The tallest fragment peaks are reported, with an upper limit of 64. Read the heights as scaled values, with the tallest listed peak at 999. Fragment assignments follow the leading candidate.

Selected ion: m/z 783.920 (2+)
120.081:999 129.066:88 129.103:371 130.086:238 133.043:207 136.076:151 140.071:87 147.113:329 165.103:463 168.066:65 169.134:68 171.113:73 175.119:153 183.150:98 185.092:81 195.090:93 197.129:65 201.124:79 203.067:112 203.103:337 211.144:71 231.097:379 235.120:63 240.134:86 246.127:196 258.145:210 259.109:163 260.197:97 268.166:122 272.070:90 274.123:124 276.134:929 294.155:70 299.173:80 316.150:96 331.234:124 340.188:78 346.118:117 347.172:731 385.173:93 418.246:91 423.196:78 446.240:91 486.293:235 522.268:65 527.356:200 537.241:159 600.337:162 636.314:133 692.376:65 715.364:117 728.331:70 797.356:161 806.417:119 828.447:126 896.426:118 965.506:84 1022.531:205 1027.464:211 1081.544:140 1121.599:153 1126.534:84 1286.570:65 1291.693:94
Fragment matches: 147.113 y1, 486.293 y4, 600.337 y5, 715.364 y6, 828.447 y7, 965.506 y8, 1022.531 y9, 1121.599 y10, 276.134 b2, 347.172 b3, 446.240 b4, 1081.544 b10, 1291.693 b12, 129.103 y1-H2O, 130.086 y1-NH3, 258.145 y2-H2O, 259.109 b2-NH3, 418.246 a4, 171.113 AV internal, 183.150 PL-CO internal, 195.090 GH internal, 211.144 PL internal, 294.155 VGH internal, 299.173 QAV internal, 340.188 PLE internal, 423.196 GHLD internal, 120.081 immonium F
Proposed peptide: FQAVVGHLDNPLEK (0.99)
Modifications: none
Calculated mass: 1565.8202 Da
Explained intensity: 55%
From protein: Large ribosomal subunit protein uL29 (rpmC, Q73PM4)
Protein positions: 31-44
Organism: Treponema denticola

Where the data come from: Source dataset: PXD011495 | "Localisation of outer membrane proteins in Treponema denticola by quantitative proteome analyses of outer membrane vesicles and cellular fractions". Sample origin: Treponema denticola ATCC 35405. The sample: strain: ATCC 35405. Proteins were cut into peptides with trypsin. The instrument in this experiment was Q Exactive; ions were fragmented by HCD.